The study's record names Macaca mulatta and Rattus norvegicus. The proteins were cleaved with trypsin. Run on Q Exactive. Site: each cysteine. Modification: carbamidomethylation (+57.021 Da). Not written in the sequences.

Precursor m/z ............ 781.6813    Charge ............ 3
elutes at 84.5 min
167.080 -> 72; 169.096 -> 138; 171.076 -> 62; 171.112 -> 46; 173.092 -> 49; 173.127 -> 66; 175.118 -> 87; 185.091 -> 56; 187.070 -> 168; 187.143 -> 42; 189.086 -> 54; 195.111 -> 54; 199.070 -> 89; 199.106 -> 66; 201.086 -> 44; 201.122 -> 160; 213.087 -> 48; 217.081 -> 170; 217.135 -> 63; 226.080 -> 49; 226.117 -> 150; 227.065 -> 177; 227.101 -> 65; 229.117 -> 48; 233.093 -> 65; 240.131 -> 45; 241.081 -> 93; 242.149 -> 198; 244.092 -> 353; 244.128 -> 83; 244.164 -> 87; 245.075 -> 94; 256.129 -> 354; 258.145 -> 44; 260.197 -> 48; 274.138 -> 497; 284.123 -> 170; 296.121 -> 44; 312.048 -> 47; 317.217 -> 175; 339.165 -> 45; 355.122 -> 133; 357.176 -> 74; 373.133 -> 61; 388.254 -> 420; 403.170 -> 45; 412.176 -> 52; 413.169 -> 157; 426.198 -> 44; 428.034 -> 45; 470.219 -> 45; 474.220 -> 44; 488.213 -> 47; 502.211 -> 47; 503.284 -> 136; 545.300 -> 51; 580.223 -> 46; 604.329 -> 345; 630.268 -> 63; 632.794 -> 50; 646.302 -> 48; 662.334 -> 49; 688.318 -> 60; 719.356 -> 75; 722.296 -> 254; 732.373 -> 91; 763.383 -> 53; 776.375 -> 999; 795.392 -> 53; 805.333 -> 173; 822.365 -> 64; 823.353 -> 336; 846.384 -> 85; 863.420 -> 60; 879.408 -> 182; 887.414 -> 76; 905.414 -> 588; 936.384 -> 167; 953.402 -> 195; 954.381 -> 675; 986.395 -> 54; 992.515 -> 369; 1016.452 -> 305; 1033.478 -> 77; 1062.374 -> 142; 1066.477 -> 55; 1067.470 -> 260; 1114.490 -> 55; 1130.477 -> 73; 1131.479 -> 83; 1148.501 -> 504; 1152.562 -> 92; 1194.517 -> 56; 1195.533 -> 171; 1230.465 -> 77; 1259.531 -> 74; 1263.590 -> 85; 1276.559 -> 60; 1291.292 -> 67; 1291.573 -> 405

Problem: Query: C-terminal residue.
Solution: Lysine (K)

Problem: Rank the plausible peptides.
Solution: {"KDQ(+0.98)EGYTMLQDQEGDTDAGLK": "95%"}

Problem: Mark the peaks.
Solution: y2 = 260.197, y3 = 317.217, y4 = 388.254, y5 = 503.284, y6 = 604.329, y7 = 719.356, y8 = 776.375, y9 = 905.414, y10 = 1033.478, y11 = 1148.501, y12 = 1276.559, b2 = 244.128, b4 = 502.211, b6 = 722.296, b7 = 823.353, b7++ = 412.176, b8 = 954.381, b9 = 1067.470, b10 = 1195.533, y9-H2O = 887.414, y10-NH3 = 1016.452, y11-H2O = 1130.477, y11-NH3 = 1131.479, y12-NH3 = 1259.531, y12-NH3++ = 630.268, b2-H2O = 226.117, b2-NH3 = 227.101, b7-H2O = 805.333, b7-H2O++ = 403.170, b8-H2O = 936.384, a4 = 474.220, internal GL = 171.112, internal EG = 187.070, internal DT-CO = 189.086, internal DT-H2O = 199.070, internal DT = 217.081, internal TM = 233.093, internal LQ = 242.149, internal QD = 244.092, internal DQ(+0.98) = 245.075, internal DQE-H2O = 355.122, internal LQD = 357.176, internal DQE = 373.133, internal MLQD = 488.213